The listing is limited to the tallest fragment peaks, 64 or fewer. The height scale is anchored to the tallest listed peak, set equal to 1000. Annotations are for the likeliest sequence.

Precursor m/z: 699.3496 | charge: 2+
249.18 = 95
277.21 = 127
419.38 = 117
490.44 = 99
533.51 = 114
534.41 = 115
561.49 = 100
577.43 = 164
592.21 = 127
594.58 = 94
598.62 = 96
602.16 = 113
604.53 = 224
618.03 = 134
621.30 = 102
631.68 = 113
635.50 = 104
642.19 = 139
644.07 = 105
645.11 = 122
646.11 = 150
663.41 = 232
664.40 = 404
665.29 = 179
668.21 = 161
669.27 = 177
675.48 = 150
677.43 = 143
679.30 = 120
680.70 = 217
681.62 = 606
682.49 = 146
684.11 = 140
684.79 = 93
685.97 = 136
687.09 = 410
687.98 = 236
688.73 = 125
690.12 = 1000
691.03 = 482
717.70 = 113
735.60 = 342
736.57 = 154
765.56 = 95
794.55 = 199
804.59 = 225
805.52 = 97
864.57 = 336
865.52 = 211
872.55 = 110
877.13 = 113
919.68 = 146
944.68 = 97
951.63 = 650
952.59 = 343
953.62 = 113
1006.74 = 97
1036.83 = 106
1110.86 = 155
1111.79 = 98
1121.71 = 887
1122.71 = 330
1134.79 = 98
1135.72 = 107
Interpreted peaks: 490.44 is y4 | 577.43 is y5 | 664.40 is y6 | 735.60 is y7 | 864.57 is y8 | 951.63 is y9 | 1121.71 is y11 | 561.49 is y11(2+) | 618.03 is y12(2+) | 277.21 is b2 | 534.41 is b5 | 663.41 is b6 | 249.18 is a2 | 419.38 is a4 | 690.12 is precursor-18(2+) | 665.29 is y6+i | 736.57 is y7+i | 865.52 is y8+i | 952.59 is y9+i | 1122.71 is y11+i
Sequence: YLGLSEASSSDIR
Estimated probability: 99%
Modified residues: none
Chemical formula: C59H96N16O23
Calculated monoisotopic mass: 1396.6834 Da
Mass error: +0.9 ppm
Backbone bonds with an ion: 8 of 12
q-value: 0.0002
Precursor neutral mass: 1396.685 Da
Residues the ladder does not order: G3-L4, S10-R13

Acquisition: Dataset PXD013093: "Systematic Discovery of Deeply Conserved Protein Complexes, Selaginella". Material from Selaginella moellendorffii was analysed. Sample conditions: run type: fraction series; material: green tissue; extract: native protein extract, size exclusion chromatography; fraction: SEC fraction 05. Proteins were proteolysed with trypsin. The spectra were recorded on Orbitrap Fusion Lumos. Fragment masses are of low resolution, good to about 0.5 m/z.